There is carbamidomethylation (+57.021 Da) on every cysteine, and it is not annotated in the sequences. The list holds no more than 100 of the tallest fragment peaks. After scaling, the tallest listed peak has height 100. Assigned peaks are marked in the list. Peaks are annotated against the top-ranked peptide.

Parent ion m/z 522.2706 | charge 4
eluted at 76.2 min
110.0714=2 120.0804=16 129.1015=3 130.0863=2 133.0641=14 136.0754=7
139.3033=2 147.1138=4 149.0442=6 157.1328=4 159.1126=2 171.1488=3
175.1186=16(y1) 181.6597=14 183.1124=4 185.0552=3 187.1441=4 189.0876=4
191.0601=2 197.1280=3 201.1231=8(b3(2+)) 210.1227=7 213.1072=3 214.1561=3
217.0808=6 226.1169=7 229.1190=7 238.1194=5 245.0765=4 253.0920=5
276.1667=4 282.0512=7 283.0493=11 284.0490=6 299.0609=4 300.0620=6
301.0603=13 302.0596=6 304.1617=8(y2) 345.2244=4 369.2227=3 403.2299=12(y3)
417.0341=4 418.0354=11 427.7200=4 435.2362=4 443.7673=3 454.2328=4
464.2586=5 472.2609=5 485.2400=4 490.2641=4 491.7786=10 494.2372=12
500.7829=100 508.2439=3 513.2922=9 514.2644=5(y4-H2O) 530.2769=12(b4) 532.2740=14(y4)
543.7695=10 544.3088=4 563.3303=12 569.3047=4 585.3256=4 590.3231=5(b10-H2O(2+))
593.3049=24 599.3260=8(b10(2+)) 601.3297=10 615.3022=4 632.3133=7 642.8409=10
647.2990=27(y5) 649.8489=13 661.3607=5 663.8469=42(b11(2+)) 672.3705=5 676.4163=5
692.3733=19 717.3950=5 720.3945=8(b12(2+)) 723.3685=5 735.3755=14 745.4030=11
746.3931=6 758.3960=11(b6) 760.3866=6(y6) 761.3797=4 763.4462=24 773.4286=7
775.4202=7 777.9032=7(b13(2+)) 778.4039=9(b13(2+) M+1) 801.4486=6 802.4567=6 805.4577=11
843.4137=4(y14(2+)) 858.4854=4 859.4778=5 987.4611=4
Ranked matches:
  LRMEIDSRPVEIDEVER (confidence 99%)
Mods: none
Chemical formula: C87H148N26O31S
Calculated mass: 2085.0525 Da
Error: +0.4 ppm
Explained intensity: 24%
Backbone bonds with an ion: 10 of 16
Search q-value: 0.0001
Source protein: Chaperone protein ClpB (clpB, P9WPD1)
Residues: 402-418
Taxon: Mycobacterium tuberculosis
Residues whose order the peaks leave open: L1-M3, I5-D6, S7-V10
Probable co-eluting peptide: LVHDVGALVVVDHSAAAPYR, 4+, precursor 523.03. Ions: y3 435.2362, b7 692.3733, y7 735.3755, b8 805.4577, y9 987.4611

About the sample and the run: Material from Mycobacterium tuberculosis H37Rv was analysed. The proteins underwent trypsin digestion. Measured on Orbitrap Eclipse.